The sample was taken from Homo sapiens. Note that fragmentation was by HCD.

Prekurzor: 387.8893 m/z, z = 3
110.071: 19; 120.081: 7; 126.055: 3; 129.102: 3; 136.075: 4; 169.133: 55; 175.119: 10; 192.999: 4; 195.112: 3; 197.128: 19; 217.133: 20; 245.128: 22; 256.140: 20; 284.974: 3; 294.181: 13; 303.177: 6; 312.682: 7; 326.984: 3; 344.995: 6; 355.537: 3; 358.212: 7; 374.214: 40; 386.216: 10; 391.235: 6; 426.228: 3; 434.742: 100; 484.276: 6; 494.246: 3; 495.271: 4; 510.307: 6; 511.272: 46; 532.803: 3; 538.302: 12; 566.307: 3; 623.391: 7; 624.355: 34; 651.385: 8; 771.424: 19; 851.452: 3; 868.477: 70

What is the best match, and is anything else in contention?
PPVPFLHAQR (99%)

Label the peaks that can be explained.
y7 2+ = 434.74, y7 = 868.48, internal PV-CO = 169.13, y4 = 511.27, y3 = 374.21, y5 = 624.36, internal PF = 245.13, internal PF-CO = 217.13, y4 2+ = 256.14, H immonium = 110.07, y6 = 771.42, internal PV = 197.13, b3 = 294.18, b5 = 538.30, y1 = 175.12, y6 2+ = 386.22, b6 = 651.39, internal PFL = 358.21, y5 2+ = 312.68, a6 = 623.39, F immonium = 120.08, y2 = 303.18, a5 = 510.31, y8 2+ = 484.28, b4 = 391.24, internal PFLH = 495.27, y7-NH3 = 851.45, y4-NH3 = 494.25, b2 = 195.11, y9 2+ = 532.80, y9 3+ = 355.54, y7-NH3 2+ = 426.23, internal PFLHA = 566.31